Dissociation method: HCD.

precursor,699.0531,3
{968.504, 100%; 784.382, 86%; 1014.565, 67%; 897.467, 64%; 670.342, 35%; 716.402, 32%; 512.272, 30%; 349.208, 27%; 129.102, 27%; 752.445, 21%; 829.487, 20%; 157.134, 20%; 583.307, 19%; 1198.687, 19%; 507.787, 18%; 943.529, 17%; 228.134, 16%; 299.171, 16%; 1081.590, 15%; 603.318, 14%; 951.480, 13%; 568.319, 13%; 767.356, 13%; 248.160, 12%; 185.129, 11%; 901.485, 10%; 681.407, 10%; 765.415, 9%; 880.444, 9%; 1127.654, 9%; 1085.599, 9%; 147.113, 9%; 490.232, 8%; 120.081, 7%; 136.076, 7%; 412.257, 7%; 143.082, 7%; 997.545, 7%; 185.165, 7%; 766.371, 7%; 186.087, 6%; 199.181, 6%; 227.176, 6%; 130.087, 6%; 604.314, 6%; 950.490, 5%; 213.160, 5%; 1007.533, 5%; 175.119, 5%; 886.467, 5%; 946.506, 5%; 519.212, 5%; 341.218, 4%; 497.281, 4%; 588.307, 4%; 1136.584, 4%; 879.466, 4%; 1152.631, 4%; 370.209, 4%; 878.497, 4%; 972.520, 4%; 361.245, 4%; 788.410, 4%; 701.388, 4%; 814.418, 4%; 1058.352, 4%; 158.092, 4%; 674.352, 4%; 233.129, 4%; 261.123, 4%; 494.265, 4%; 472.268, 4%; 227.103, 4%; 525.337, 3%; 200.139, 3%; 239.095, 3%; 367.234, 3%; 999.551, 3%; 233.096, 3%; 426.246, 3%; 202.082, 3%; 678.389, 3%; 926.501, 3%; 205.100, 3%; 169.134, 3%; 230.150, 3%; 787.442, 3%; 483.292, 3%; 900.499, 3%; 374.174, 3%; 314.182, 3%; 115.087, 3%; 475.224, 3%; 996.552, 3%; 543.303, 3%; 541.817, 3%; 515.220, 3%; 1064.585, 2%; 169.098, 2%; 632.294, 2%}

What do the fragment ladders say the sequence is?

Precursor at m/z 699.0531 and 3+, hence neutral mass 2094.137 Da.

Start at 19.018 (water plus a proton) and follow the y series from the C-terminus:
y1 147.113: +128.095 = K
y2 248.160: +101.047 = T
y3 349.208: +101.048 = T
y4 512.272: +163.064 = Y
y5 583.307: +71.035 = A
y6 670.342: +87.035 = S
y7 784.382: +114.040 = N
y8 897.467: +113.085 = L/I
y9 968.504: +71.037 = A
y10 1081.590: +113.086 = L/I
y11 1152.631: +71.041 = A
MH+ exceeds the last y ion by 942.51, corresponding to a gap (residues unknown)

The b ladder begins at 1.007 (a proton) and is read from the N-terminus:
b2 230.150: +229.143 = a gap, perhaps K + T
b4 490.232: +260.082 = a gap, perhaps E + M
b5 603.318: +113.086 = L/I
b6 716.402: +113.084 = L/I
b7 829.487: +113.085 = L/I
b8 943.529: +114.042 = N
b9 1014.565: +71.036 = A
b10 1127.654: +113.089 = L/I
b11 1198.687: +71.033 = A

Reading, N- to C-terminus: <gap 229.143><gap 260.082>LLLNALALNSAYTTK (unresolved stretches are given as masses). Each L may be isoleucine.

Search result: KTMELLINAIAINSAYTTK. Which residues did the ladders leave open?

Gap 229.143 -> KT (229.143)
Gap 260.082 -> ME (260.083)
The peptide's calculated mass is 2094.139 Da.

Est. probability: 0.99
Ions assigned: y1 = 147.113 | y2 = 248.160 | y3 = 349.208 | y4 = 512.272 | y5 = 583.307 | y6 = 670.342 | y7 = 784.382 | y8 = 897.467 | y9 = 968.504 | y10 = 1081.590 | y11 = 1152.631 | b2 = 230.150 | b4 = 490.232 | b5 = 603.318 | b6 = 716.402 | b7 = 829.487 | b8 = 943.529 | b8++ = 472.268 | b9 = 1014.565 | b9++ = 507.787 | b10 = 1127.654 | b11 = 1198.687 | y1-H2O = 129.102 | y1-NH3 = 130.087 | y4-H2O = 494.265 | y7-H2O = 766.371 | y7-NH3 = 767.356 | y8-NH3 = 880.444 | y9-H2O = 950.490 | y9-NH3 = 951.480 | b8-NH3 = 926.501 | b9-H2O = 996.552 | b9-NH3 = 997.545 | int AI-CO = 157.134 | int NA-CO = 158.092 | int AI = 185.129 | int NA = 186.087 | int LL-CO = 199.181 | int IN-CO = 200.139 | int NS = 202.082 | int TM-CO = 205.100 | int LL = 227.176 | int IN = 228.134 | int TM = 233.096 | int INA = 299.171 | int LIN = 341.218 | int NAIA = 370.209 | int MEL = 374.174 | int LINA = 412.257 | int TMEL = 475.224 | imm Y = 136.076